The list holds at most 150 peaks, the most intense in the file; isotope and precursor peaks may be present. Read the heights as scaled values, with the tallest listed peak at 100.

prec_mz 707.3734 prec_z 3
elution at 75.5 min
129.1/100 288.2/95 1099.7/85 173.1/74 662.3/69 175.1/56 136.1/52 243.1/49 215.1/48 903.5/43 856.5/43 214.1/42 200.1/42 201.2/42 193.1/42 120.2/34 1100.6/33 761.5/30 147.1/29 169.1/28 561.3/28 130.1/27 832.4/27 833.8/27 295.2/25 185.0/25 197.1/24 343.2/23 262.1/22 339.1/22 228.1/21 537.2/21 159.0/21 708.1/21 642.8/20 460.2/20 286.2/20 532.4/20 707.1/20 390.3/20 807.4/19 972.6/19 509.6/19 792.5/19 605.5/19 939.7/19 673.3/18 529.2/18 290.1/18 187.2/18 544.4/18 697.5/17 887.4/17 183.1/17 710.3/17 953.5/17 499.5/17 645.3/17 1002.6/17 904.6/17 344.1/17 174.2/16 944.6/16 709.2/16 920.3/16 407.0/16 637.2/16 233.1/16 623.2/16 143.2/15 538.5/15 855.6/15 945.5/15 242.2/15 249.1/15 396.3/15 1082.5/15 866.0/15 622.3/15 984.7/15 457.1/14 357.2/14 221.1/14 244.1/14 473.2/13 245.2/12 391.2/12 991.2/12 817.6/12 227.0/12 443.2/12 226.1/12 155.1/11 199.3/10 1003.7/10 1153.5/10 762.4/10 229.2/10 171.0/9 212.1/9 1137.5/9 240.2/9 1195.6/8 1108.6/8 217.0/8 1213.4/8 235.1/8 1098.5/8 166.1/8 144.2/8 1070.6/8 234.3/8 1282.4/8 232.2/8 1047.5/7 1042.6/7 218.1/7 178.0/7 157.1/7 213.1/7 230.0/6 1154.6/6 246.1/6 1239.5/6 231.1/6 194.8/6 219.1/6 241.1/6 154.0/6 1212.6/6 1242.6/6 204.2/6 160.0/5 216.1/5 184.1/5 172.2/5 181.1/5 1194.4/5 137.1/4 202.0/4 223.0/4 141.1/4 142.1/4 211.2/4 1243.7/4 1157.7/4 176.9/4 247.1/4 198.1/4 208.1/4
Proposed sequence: LEFM(ox)LGDAKPVAAVTTGDLR (99%)
Modified residues: oxidation on M4; Calculated monoisotopic mass: 2119.0983 Da; Precursor error: +0.0 ppm; Bonds covered: 13 of 19; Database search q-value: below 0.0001; Organism: Mycolicibacterium smegmatis; Neutral mass: 2119.098 Da
Peak annotations: 288.2 y2; 1099.7 y11; 662.3 y6; 175.1 y1; 243.1 b2; 215.1 a2; 903.5 y9; 120.2 imm F; 1100.6 y11 13C; 761.5 y7; 561.3 y5; 832.4 y8; 537.2 b4; 460.2 y4; 390.3 b3; 792.5 y16++; 939.7 y18++; 645.3 y6-NH3 or b12++; 1002.6 y10; 904.6 y9 13C; 866.0 y17++; 622.3 a5; 443.2 y4-NH3; 1003.7 y10 13C; 762.4 y7 13C; 157.1 y1-H2O

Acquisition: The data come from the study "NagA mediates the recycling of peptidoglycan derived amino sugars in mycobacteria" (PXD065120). Material from Mycolicibacterium smegmatis was analysed. The enzyme used for digestion was trypsin. MS used: Orbitrap Fusion. Fragment tolerance: 0.5 m/z.